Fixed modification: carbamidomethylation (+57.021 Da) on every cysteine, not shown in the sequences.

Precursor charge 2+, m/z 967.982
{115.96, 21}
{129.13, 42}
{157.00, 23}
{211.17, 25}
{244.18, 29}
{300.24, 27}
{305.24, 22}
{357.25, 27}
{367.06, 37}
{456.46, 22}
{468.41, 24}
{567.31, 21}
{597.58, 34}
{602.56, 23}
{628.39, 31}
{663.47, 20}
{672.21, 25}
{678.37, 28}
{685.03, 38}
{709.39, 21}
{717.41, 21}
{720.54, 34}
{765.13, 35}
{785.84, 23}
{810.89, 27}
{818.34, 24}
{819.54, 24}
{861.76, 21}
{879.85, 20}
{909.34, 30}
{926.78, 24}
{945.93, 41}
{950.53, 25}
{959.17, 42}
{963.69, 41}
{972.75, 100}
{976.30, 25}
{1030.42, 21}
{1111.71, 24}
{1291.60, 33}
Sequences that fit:
- AALTGETTKVPADLAESSSS (confidence 90%)
PTMs: none | Share of listed intensity explained: 36% | Bond coverage: 7 of 19 | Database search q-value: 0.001 | Source protein: Uncharacterized protein (KEC54_13825, A0A2N9AIG1) | Position in protein: 55-74 | Stretches of unproven order: A1-T4, G5-T7, T8-V10, P11-D13
Matched peaks: b4 at 357.25, y4 at 367.06, y6 at 567.31, b13^2 at 628.39, b14^2 at 685.03, a8 at 717.41, b15^2 at 720.54, p-18^2 at 959.17, y10 at 963.69, b10 at 972.75, y13 at 1291.60

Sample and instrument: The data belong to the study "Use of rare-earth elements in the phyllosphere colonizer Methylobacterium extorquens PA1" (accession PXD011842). This one is from Methylorubrum extorquens PA1. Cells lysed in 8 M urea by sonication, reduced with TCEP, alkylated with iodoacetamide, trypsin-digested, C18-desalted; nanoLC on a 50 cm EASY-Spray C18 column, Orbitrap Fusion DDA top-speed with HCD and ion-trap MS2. Sample details: strain: PA1; material: bacterial cells. The peptides result from digestion with trypsin. Mass spectrometer Orbitrap Fusion, fragmentation HCD. Fragment masses are of low resolution, good to about 0.5 m/z.